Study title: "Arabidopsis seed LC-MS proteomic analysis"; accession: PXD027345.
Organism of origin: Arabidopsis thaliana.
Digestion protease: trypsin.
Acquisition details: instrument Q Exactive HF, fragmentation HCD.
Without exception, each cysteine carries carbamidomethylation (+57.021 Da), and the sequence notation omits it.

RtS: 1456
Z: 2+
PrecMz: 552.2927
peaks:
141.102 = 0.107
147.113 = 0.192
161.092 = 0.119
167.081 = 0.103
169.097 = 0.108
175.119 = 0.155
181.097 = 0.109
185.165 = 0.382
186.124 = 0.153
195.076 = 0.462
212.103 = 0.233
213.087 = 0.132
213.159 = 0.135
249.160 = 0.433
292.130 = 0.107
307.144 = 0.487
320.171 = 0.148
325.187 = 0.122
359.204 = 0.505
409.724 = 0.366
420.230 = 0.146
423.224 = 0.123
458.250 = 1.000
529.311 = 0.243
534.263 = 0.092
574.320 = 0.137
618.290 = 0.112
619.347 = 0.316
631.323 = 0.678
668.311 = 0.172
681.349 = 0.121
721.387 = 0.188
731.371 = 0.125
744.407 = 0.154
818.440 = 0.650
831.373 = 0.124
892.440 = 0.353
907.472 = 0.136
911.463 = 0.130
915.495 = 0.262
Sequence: TSPPFGLEGAK
Confidence: 99%
Modified residues: none | Precursor error: +4.5 ppm | Matched intensity: 30% | Cleavages seen: 5 of 10 | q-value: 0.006 | Precursor neutral mass: 1102.571 Da
Interpreted peaks: 458.250 [y9++]; 818.440 [y8]; 409.724 [y8++]; 915.495 [y9]; 147.113 [y1]; 721.387 [y7]; 574.320 [y6]; 161.092 [a2]